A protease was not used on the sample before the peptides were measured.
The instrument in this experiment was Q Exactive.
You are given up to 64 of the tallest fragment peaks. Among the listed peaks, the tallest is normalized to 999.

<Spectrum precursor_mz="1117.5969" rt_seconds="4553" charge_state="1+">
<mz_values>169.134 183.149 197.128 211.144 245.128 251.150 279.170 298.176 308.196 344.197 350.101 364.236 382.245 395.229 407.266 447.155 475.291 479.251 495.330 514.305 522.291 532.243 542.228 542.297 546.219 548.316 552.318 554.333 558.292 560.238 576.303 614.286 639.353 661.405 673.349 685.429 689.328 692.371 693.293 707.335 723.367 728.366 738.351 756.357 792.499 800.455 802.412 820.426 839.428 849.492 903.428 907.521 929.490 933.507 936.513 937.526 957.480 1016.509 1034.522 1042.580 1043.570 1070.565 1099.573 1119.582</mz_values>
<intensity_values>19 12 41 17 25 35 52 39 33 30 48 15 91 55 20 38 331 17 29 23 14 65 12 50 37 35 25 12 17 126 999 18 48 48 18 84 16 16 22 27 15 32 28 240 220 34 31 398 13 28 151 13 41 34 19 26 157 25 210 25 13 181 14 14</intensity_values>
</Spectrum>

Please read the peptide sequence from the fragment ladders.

The precursor, m/z 1117.5969 with charge state 1+, has neutral mass 1116.590 Da.

Start at 19.018 (water plus a proton) and follow the y series from the C-terminus:
y 479.251: +460.233 = a stretch of undetermined residues
y 576.303: +97.052 = P
y 723.367: +147.064 = F
y 820.426: +97.059 = P
y 933.507: +113.081 = L/I
Remainder from the last y ion to MH+: 184.09 = possibly P + S (order not shown)

b-ion series, N-terminus onward, starting at 1.007 (a proton):
b 298.176: +297.169 = a stretch of undetermined residues
b 395.229: +97.053 = P
b 542.297: +147.068 = F
b 639.353: +97.056 = P
b 849.492: +210.139 = possibly L/I + P (order not shown)
b 936.513: +87.021 = S
Subtract the last b ion from the whole peptide (MH+, less water): 163.07 = Y

These steps get as far as (184.09 Da)LPFP(210.139 Da)SY, leaving the gaps open. I and L are not distinguished.

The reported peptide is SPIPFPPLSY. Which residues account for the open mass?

The gap of 184.09 is SP, calculated 184.085.
The gap of 210.139 is PL, calculated 210.137.
The peptide's calculated mass is 1116.586 Da.

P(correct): 0.99
Marked peaks: 479.251 = y4, 576.303 = y5, 723.367 = y6, 820.426 = y7, 933.507 = y8, 298.176 = b3, 395.229 = b4, 542.297 = b5, 639.353 = b6, 849.492 = b8, 936.513 = b9, 558.292 = y5-H2O, 802.412 = y7-H2O, 514.305 = a5, 1099.573 = precursor-H2O, 308.196 = PIP internal, 552.318 = PIPFP internal